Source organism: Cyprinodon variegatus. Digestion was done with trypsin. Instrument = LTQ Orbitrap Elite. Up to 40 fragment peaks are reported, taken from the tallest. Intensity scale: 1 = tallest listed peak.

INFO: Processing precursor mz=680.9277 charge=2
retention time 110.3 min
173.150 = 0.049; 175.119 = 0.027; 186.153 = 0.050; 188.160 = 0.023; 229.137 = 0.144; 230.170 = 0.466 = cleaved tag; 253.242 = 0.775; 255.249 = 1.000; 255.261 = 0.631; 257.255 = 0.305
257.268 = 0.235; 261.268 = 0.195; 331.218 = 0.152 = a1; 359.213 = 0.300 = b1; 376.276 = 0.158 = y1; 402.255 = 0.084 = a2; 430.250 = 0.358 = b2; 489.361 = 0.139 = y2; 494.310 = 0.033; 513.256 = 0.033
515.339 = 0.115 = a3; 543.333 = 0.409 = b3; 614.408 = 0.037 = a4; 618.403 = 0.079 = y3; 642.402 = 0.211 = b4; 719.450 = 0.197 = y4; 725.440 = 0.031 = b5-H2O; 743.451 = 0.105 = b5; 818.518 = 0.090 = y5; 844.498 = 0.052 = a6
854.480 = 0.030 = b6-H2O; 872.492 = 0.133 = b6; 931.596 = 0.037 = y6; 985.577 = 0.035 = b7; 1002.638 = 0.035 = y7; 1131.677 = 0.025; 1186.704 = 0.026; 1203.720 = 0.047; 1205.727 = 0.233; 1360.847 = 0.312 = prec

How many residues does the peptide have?
It has 8 residues.

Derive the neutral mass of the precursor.
The value is 1359.841 Da, the product of (m/z − 1.00728) and 2.

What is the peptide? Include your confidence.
{"[TMT6plex]-EALVTELK[TMT6plex]": "firm, 99%"}

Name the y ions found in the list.
y1, y2, y3, y4, y5, y6 and y7.

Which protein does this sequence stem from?
Glutathione S-transferase rho (A0A3Q2E7M0), residues 138 to 145.

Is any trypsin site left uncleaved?
None were missed.